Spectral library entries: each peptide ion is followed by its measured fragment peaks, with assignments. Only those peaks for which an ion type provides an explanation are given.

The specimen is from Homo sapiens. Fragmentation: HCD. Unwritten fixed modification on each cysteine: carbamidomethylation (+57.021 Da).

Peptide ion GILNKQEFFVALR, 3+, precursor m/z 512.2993
120.081 | 100 [imm(F)]
143.118 | 64 [a2]
171.113 | 19 [b2]
175.119 | 14 [y1]
199.181 | 7 [int(IL-CO)]
219.149 | 31 [int(FV-CO)]
227.176 | 4 [int(IL)]
228.135 | 5 [int(LN)]
243.147 | 5 [int(NK)]
247.144 | 9 [int(FV)]
288.203 | 7 [y2]
356.231 | 4 [int(LNK)]
359.240 | 28 [y3]
458.312 | 35 [y4]
484.291 | 4 [int(LNKQ)]
569.326 | 9 [y9 2+]
605.377 | 35 [y5]
617.834 | 3 [y10-NH3 2+]
626.344 | 12 [y10 2+]
654.394 | 4 [b6]
674.374 | 10 [y11-NH3 2+]
682.889 | 15 [y11 2+]
752.444 | 14 [y6]
766.403 | 3 [b7-NH3]
783.435 | 11 [b7]
881.488 | 11 [y7]
930.503 | 7 [b8]
1009.551 | 14 [y8]
Reliability: 99%

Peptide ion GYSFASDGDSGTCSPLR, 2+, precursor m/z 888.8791
112.087 | 8 [imm(R-NH3)]
120.081 | 100 [imm(F)]
136.076 | 75 [imm(Y)]
158.092 | 10 [y1-NH3]
175.119 | 79 [y1]
191.118 | 18 [int(FA-CO)]
193.097 | 100 [a2]
207.113 | 72 [int(SF-CO)]
219.113 | 28 [int(FA)]
221.092 | 51 [b2]
235.107 | 42 [int(SF)]
288.133 | 13 [int(SFA-H2O)]
290.113 | 57 [b3-H2O]
306.144 | 14 [int(SFA)]
308.124 | 54 [b3]
368.229 | 30 [y3-NH3]
385.256 | 31 [y3]
455.260 | 9 [y4-NH3]
472.286 | 19 [y4]
632.318 | 15 [y5]
733.359 | 10 [y6]
790.388 | 33 [y7]
877.420 | 90 [y8]
992.445 | 14 [y9]
1049.466 | 72 [y10]
1164.494 | 30 [y11]
1251.526 | 58 [y12]
1322.560 | 28 [y13]
Reliability: 99%

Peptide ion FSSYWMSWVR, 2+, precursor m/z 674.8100
120.081 | 100 [imm(F)]
136.075 | 30 [imm(Y)]
159.091 | 26 [imm(W)]
175.119 | 21 [y1]
207.113 | 33 [a2]
217.097 | 17 [b2-H2O]
235.107 | 25 [b2]
304.128 | 20 [b3-H2O]
322.136 | 3 [b3]
373.186 | 4 [int(SWV)]
460.266 | 4 [y3]
547.297 | 30 [y4]
678.339 | 41 [y5]
864.417 | 51 [y6]
1027.475 | 14 [y7]
1114.513 | 38 [y8]
1201.537 | 15 [y9]
Reliability: 99%

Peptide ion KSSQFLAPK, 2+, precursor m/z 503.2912
120.082 | 2 [imm(F)]
129.102 | 69 [y1-H2O]
130.087 | 6 [y1-NH3]
147.113 | 18 [y1]
169.098 | 2 [int(AP)]
198.123 | 5 [b2-H2O]
199.108 | 3 [b2-NH3]
216.098 | 3 [int(SQ)]
216.134 | 4 [b2]
226.155 | 20 [y2-H2O]
227.139 | 3 [y2-NH3]
244.166 | 100 [y2]
261.160 | 2 [int(FL)]
303.130 | 3 [int(SSQ)]
315.203 | 28 [y3]
332.197 | 3 [int(FLA)]
363.164 | 7 [int(SQF)]
389.220 | 2 [int(QFL)]
414.196 | 2 [b4-NH3]
428.287 | 6 [y4]
431.224 | 2 [b4]
450.198 | 8 [int(SSQF)]
494.283 | 10 [precursor-H2O 2+]
494.778 | 30 [precursor-NH3 2+]
561.270 | 5 [b5-NH3]
575.355 | 10 [y5]
578.294 | 9 [b5]
663.384 | 4 [a6]
673.367 | 2 [b6-H2O]
674.350 | 5 [b6-NH3]
691.378 | 11 [b6]
703.417 | 4 [y6]
734.419 | 6 [a7]
744.406 | 6 [b7-H2O]
745.394 | 10 [b7-NH3]
762.413 | 42 [b7]
790.447 | 30 [y7]
859.469 | 6 [b8]
877.478 | 83 [y8]
Reliability: 99%